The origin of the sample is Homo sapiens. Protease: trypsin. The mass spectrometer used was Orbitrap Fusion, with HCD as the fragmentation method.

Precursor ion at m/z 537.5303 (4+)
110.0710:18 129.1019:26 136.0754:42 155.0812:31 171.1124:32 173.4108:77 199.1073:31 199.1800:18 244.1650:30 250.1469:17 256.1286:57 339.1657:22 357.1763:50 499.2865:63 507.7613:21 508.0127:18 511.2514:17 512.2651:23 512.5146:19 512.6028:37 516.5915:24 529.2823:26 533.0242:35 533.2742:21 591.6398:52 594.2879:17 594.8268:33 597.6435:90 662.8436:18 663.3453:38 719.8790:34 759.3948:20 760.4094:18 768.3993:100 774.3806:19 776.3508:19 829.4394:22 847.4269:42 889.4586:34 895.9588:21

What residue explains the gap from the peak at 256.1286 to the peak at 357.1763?
The two peaks differ by 101.0477; this matches threonine (T), residue mass 101.0477.

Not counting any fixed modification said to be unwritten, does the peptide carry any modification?
None to report.

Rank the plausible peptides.
TPGTPGTPSYPRTPHTPGTPK (0.98)

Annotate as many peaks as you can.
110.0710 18 H immonium
129.1019 26 y1-H2O
136.0754 42 Y immonium
155.0812 31 internal-PG
171.1124 32 a2
173.4108 77 unknown
199.1073 31 b2
199.1800 18 unknown
244.1650 30 y2
250.1469 17 y5^2
256.1286 57 b3
339.1657 22 b4-H2O
357.1763 50 b4
499.2865 63 y5
507.7613 21 unknown
508.0127 18 unknown
511.2514 17 b6
512.2651 23 y20^4
512.5146 19 y20^4 isotope
512.6028 37 y14^3
516.5915 24 b15^3
529.2823 26 unknown
533.0242 35 precursor-H2O^4
533.2742 21 precursor-NH3^4
591.6398 52 unknown
594.2879 17 b7-H2O
594.8268 33 y11^2
597.6435 90 y17^3
662.8436 18 unknown
663.3453 38 unknown
719.8790 34 y13^2
759.3948 20 y14-H2O^2
760.4094 18 unknown
768.3993 100 y14^2
774.3806 19 b15^2
776.3508 19 unknown
829.4394 22 unknown
847.4269 42 y16^2
889.4586 34 unknown
895.9588 21 y17^2